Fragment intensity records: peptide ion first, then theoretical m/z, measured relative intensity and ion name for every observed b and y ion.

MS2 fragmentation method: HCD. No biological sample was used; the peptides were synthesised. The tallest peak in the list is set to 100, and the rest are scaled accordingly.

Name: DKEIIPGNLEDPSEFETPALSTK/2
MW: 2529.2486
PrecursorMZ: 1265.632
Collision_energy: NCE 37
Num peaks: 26
147.113 10 y1
244.129 38 b2
248.160 14 y2
335.193 33 y3
373.172 80 b3
448.277 17 y4
486.256 100 b4
519.314 5 y5
599.340 28 b5
616.366 98 y6
653.830 1 y12^2+
717.414 26 y7
753.414 1 b7
846.457 8 y8
867.457 3 b8
966.465 1 y18^2+
993.525 15 y9
1122.568 3 y10
1209.600 2 y11
1224.611 2 b11
1306.652 47 y12
1421.679 6 y13
1550.722 2 y14
1663.806 1 y15
1914.897 3 b17
1931.923 7 y18

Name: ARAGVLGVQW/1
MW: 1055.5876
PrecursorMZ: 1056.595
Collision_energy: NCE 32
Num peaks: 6
299.183 44 b3
333.156 100 y2
455.272 71 b5
602.330 71 y5
625.378 52 b7
724.446 64 b8

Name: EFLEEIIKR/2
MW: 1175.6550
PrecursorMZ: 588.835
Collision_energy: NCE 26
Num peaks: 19
175.119 24 y1
277.118 62 b2
303.214 20 y2
329.716 4 y5^2+
390.202 17 b3
394.237 15 y6^2+
416.298 28 y3
450.779 80 y7^2+
519.245 10 b4
524.313 40 y8^2+
529.382 36 y4
648.288 10 b5
658.425 69 y5
761.372 10 b6
787.467 100 y6
874.456 4 b7
900.551 84 y7
1002.551 1 b8
1047.620 3 y8

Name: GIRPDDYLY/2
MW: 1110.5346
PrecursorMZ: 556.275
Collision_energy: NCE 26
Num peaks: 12
182.081 66 y1
295.165 12 y2
327.214 4 b3
327.664 1 b6^2+
409.196 9 b7^2+
465.738 14 b8^2+
539.294 2 b5
654.321 19 b6
785.335 1 y6
817.384 100 b7
930.468 100 b8
941.436 1 y7

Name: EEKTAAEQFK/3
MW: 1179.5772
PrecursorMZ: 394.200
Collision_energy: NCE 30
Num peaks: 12
147.113 69 y1
294.181 100 y2
311.663 4 y5^2+
422.240 34 y3
461.753 5 y8^2+
488.235 4 b4
551.282 84 y4
559.272 10 b5
622.320 69 y5
630.309 3 b6
693.357 14 y6
794.404 12 y7

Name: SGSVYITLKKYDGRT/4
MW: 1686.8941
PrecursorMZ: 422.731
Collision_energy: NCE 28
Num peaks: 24
120.066 7 y1
145.061 26 b2
232.093 5 b3
331.161 4 b4
333.188 35 y3
361.205 6 y9^3+
370.190 3 y6^2+
398.900 3 y10^3+
414.236 5 b11^3+
434.238 19 y7^2+
448.215 16 y4
452.578 2 b12^3+
453.254 27 y11^3+
486.277 13 y12^3+
490.780 17 y8^2+
515.287 100 y13^3+
534.295 16 y14^3+
541.304 70 y9^2+
597.846 44 y10^2+
611.278 16 y5
679.377 79 y11^2+
728.912 7 y12^2+
739.373 13 y6
867.468 4 y7

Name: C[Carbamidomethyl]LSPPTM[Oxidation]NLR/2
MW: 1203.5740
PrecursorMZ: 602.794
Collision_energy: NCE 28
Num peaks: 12
175.119 3 y1
274.122 38 b2
361.154 48 b3
374.195 7 y6^2+
402.246 1 y3
422.721 100 y7^2+
466.237 15 y8^2+
650.329 3 y5
747.382 25 y6
844.435 81 y7
931.467 69 y8
1044.551 1 y9